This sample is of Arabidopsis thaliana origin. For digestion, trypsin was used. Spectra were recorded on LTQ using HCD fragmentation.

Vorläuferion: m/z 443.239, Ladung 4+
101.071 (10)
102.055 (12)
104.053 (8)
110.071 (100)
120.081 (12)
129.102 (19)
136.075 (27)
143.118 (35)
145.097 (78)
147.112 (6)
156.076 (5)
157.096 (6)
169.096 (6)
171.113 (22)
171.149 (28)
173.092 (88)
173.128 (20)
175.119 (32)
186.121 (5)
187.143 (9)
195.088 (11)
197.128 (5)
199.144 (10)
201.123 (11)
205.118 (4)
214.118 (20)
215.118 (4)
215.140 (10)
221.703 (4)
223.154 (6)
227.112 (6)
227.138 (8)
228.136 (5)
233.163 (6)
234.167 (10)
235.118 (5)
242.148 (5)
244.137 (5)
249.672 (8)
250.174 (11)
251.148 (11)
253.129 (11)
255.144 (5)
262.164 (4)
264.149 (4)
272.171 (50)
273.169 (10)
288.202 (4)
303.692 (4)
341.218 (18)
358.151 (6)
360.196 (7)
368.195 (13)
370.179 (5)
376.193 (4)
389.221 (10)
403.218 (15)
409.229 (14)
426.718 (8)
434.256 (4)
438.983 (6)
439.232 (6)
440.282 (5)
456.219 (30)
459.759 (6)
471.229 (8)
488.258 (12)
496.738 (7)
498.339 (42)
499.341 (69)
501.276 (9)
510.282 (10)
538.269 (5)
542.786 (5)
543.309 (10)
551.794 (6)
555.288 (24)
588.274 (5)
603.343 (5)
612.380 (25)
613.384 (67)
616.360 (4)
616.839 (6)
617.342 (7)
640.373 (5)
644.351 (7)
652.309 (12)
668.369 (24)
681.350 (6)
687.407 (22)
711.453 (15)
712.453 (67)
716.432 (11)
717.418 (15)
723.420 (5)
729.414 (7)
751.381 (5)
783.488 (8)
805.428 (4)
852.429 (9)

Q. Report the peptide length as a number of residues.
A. 15 residues long.

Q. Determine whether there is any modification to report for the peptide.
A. None.

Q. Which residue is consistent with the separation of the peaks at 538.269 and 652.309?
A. Here the gap is 114.040, a match for asparagine (N) with its residue mass of 114.043.

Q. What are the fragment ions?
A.
- 175.12: y1
- 272.17: y2
- 409.23: y3
- 205.12: y3++
- 538.27: y4
- 652.31: y5
- 751.38: y6
- 376.19: y6++
- 852.43: y7
- 426.72: y7++
- 551.79: y9++
- 368.20: y9+++
- 244.14: b2
- 456.22: b4
- 555.29: b5
- 668.37: b6
- 805.43: b7
- 403.22: b7++
- 459.76: b8++
- 510.28: b9++
- 616.84: b11++
- 255.14: y2-NH3
- 542.79: y9-H2O++
- 227.11: b2-NH3
- 501.28: b9-H2O++
- 640.37: a6
- 438.98: p-NH3++++
- 102.06: imm. E
- 110.07: imm. H
- 439.23: p-NH3++++ isotope
- 617.34: b11++ isotope

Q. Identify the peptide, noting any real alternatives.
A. SRPDVLHLTVNEHPR (confidence 99%)

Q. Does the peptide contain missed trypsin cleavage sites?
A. Missed cleavages: none.

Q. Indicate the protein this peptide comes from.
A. Nitrilase 1 (NIT1, P32961), residues 314 to 328 (not unique: other genes encoding it, 1).

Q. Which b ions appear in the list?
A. b2, b4, b5, b6, b7, b8, b9 and b11.

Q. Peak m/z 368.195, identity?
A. At m/z 368.195 the ion is y9+++, which denotes the last 9 residues (HLTVNEHPR), charge 3+.